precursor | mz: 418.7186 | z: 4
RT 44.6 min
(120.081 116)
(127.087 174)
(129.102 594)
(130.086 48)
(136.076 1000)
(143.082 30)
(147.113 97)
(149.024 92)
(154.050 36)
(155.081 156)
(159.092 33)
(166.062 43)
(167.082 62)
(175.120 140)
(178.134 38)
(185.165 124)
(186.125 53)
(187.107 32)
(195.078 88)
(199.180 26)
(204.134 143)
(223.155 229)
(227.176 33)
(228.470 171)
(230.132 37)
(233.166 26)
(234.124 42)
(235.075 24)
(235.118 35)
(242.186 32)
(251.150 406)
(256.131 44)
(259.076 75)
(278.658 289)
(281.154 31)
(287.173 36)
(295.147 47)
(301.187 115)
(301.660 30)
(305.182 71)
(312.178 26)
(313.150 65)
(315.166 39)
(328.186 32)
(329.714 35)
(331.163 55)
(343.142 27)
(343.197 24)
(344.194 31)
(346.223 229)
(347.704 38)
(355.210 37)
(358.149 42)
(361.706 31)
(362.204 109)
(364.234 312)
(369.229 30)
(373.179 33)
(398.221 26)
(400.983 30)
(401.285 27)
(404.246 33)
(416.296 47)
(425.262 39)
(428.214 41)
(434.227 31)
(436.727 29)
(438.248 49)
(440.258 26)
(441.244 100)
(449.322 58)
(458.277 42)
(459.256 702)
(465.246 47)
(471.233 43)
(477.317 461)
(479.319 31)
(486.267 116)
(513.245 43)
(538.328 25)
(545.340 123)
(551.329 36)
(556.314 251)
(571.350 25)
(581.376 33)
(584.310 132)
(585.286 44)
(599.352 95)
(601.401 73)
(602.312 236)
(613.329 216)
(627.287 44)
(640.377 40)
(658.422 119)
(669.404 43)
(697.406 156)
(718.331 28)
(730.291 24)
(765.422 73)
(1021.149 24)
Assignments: 120.081 = imm. F, 129.102 = y1-H2O, 130.086 = y1-NH3, 147.113 = y1, 186.125 = y2-H2O, 187.107 = y2-NH3, 204.134 = y2, 223.155 = a2, 251.150 = b2, 301.660 = y6^2, 315.166 = y3-H2O, 398.221 = b3, 434.227 = y4, 513.245 = b4, 585.286 = y6-NH3, 602.312 = y6, 627.287 = b5, 730.291 = b6
Sequence: LHFDNCVLKPATEGK
Confidence: 0.99
Alternative assignments: none found
Chemical formula: C74H118N20O22S | Calculated monoisotopic mass: 1670.8450 Da | Intensity explained: 22% | Cleavages seen: 9 of 14 | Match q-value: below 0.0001 | Source protein: ATPase family AAA domain-containing protein 3B (ATAD3B, Q5T9A4) | Measured neutral mass: 1670.845 Da | Order taken from the database: L1-H2, V7-K9, P10-A11, T12-E13
Likely co-fragmented peptide: HILLYGPPGTGK (3+, m/z 418.24): 305.182 = y3, 362.204 = y4, 364.234 = b3, 459.256 = y5, 477.317 = b4, 613.329 = y7, 640.377 = b5, 697.406 = b6

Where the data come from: The sample was taken from Homo sapiens. Proteolytic enzyme: trypsin. Instrument: Orbitrap Exploris 480; fragmentation: HCD.